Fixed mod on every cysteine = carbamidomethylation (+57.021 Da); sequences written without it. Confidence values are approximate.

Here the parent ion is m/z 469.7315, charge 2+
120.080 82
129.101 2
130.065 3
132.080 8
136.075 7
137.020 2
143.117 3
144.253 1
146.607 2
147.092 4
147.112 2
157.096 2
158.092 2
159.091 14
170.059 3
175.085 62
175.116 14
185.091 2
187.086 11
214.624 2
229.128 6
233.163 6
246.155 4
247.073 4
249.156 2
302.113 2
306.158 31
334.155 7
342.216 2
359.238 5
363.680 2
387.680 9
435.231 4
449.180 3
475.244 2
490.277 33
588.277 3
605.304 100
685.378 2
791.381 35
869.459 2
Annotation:
175.116,y1
246.155,y2
359.238,y3
490.277,y4
605.304,y5
791.381,y6
334.155,b2
449.180,b3
158.092,y1-NH3
229.128,y2-NH3
342.216,y3-NH3
588.277,y5-NH3
387.680,y6-NH3++
306.158,a2
247.073,int DM
302.113,int WD
120.080,imm(F)
159.091,imm(W)
Suggested sequence: FWDMIAR
Confidence in the match: very high
Modifications: none | Chemical formula: C44H63N11O10S | Precursor mass error: +0.5 ppm | Bond coverage: 6 of 6 | Observed mass: 937.448 Da | Order taken from the database: none

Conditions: Enzyme used for proteolysis: trypsin. Precursors were fragmented using HCD; instrument: Orbitrap Exploris 480.